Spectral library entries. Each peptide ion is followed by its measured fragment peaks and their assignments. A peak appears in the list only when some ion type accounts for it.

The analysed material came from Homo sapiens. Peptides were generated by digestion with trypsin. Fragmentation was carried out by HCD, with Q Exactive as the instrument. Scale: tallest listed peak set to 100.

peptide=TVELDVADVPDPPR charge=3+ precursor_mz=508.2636
173.1284 16 a2
175.1189 14 y1
185.0920 8 int(PD-CO)
185.1159 3 y3^2+
187.0711 3 int(AD)
187.1076 4 int(DV-CO)
197.1282 2 int(VP)
201.1232 11 b2
213.0868 12 int(PD)
215.1028 3 int(DV)
229.1180 3 int(VE)
272.1720 3 y2
286.1393 3 int(DVA)
291.1554 18 y5^2+
312.1546 3 b3-H2O
330.1656 10 b3
340.1505 4 int(ELD-H2O)
351.2141 3 y3-H2O
352.1978 3 y3-NH3
358.1603 5 int(ELD)
369.2239 100 y3
401.1661 2 int(DVAD)
443.2502 3 b4
457.2281 3 int(VELD)
484.2518 4 y4
540.2648 6 b5-H2O
558.2761 9 b5
581.3029 21 y5
639.3345 5 b6-H2O
657.3444 6 b6
680.3710 2 y6
795.3979 3 y7
843.4081 2 b8
866.4391 2 y8
Probability correct: 0.99